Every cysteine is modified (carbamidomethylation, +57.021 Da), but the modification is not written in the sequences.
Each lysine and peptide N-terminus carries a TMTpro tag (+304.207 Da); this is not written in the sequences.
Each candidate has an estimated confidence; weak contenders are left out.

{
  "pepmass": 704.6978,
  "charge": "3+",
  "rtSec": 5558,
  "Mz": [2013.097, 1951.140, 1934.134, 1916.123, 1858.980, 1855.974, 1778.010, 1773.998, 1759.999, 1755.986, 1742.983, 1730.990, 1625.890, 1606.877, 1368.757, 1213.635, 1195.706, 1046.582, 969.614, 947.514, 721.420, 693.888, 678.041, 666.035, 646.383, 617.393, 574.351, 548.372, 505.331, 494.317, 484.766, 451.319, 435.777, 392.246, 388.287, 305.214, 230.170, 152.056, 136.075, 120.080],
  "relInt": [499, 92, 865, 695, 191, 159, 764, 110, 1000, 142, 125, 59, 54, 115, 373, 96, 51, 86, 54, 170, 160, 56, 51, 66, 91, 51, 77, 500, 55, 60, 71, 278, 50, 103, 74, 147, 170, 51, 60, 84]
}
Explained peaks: {"y1": 451.319, "y2": 548.372, "y5 2+": 484.766, "b1": 392.246, "b2": 505.331, "y3-H3PO4": 617.393, "y5-H3PO4 2+": 435.777, "y6-H3PO4": 969.614, "y8-H3PO4": 1195.706, "b3-H3PO4": 574.351, "b4-H3PO4": 721.420, "b6-H3PO4": 947.514, "b7-H3PO4": 1046.582, "F immonium": 120.080, "intact tag": 305.214}
Peptide: SIS(ph)FPEVPRS(ph)PK 99%
Formula: C77[13C]14H150N18[15N]4O30P2
Calculated monoisotopic mass: 2111.0715 Da
Precursor error: +0.1 ppm
Share of listed intensity explained: 24%
Precursor neutral mass: 2111.072 Da

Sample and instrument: The analysed material came from Mus musculus. The protease here was trypsin. The instrument used was Orbitrap Fusion Lumos.